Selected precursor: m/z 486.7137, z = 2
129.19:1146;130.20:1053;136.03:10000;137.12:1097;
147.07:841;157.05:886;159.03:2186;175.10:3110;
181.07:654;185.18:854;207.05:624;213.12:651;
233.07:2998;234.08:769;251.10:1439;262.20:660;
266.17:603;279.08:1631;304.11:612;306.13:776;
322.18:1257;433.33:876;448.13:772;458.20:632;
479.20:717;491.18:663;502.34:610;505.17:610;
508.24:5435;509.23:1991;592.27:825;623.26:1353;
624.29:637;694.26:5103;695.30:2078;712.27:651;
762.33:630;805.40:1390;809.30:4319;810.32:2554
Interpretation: YDADWFR
Confidence in the match: 0.99
Chemical formula: C46H57N11O13; Bond coverage: 6 of 6; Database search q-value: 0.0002; Protein: Light-independent protochlorophyllide reductase subunit B (chlB, Q10Y17); Residues whose order the peaks leave open: none
Annotation: 157.05 [y1-H2O], 159.03 [imm(W)], 175.10 [y1], 251.10 [a2], 279.08 [b2], 304.11 [y2-H2O], 322.18 [y2], 448.13 [b4-NH3], 491.18 [y3-NH3], 508.24 [y3], 509.23 [y3 isotope], 623.26 [y4], 624.29 [y4 isotope], 694.26 [y5], 695.30 [y5 isotope], 809.30 [y6], 810.32 [y6 isotope]

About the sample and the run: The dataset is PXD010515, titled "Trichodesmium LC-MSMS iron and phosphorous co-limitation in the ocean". The sample originates from Trichodesmium erythraeum IMS101. Experimental condition: strain: IMS101. Cleavage enzyme: trypsin. Spectrometer: Orbitrap Fusion. Fragments were measured at unit resolution, so match them within 0.5 m/z.